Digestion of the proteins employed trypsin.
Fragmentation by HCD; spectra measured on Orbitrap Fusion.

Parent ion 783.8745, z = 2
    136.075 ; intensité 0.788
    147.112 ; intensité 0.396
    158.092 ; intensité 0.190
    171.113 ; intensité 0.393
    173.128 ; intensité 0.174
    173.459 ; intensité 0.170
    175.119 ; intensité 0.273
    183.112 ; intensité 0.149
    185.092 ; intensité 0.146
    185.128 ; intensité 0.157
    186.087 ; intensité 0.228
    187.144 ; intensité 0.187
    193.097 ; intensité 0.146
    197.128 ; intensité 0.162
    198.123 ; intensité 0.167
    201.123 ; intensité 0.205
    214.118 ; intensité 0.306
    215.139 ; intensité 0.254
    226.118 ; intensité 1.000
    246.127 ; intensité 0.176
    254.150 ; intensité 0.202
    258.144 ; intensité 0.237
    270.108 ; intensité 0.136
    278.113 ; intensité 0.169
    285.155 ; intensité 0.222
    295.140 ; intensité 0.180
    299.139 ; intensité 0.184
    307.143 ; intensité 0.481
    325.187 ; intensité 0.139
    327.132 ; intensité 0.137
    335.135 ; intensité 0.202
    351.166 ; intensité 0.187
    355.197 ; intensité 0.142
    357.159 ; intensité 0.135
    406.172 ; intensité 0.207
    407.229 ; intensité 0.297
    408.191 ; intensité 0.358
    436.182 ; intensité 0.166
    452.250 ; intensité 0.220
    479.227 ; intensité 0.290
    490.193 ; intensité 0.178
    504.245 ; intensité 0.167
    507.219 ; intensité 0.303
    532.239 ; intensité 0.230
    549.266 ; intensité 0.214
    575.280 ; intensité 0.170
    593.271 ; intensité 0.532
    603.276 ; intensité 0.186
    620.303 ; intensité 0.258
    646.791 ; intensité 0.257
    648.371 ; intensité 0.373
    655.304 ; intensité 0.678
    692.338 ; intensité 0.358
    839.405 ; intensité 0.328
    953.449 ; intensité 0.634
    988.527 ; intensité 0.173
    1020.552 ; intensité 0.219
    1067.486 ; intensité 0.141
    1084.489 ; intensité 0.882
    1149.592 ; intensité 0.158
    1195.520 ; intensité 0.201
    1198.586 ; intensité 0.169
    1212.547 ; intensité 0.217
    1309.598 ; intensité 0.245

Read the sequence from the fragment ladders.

The precursor at m/z 783.8745 with charge 2+ has a neutral mass of 1565.734 Da.

Reading from the C-terminal end, the y series starts at water plus a proton (19.018):
y1 147.112: +128.094 = K
y2 307.143: +160.031 = C(+57.02)
y3 408.191: +101.048 = T
y4 479.227: +71.036 = A
y5 593.271: +114.044 = N
y6 692.338: +99.067 = V
y7 839.405: +147.067 = F
y8 953.449: +114.044 = N
y9 1084.489: +131.040 = M
y10 1212.547: +128.058 = Q
y11 1309.598: +97.051 = P
Whole peptide (MH+) minus the last y ion: 257.14 = a gap, perhaps E + K, or R + T

b ions read from the N-terminal end; the starting point is a proton (1.007):
b2 171.113: +170.106 = a gap, perhaps A + V, or G + L/I
b3 258.144: +87.031 = S
b4 355.197: +97.053 = P

Putting the steps together: [gap 170.106]SPQMNFVNATC(cam)K. This is not a full sequence.

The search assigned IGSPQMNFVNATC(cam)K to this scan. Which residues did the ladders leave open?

The gap of 170.106 is IG, calculated 170.106.
The whole peptide comes to 1565.733 Da, against 1565.734 measured.

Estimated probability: 99%
Annotation:
147.112: y1
171.113: b2
258.144: b3
285.155: internal VNA
307.143: y2
355.197: b4
357.159: internal PQM
408.191: y3
479.227: y4
593.271: y5
646.791: y11-NH3 2+
655.304: y11 2+
692.338: y6
839.405: y7
953.449: y8
1084.489: y9
1195.520: y10-NH3
1212.547: y10
1309.598: y11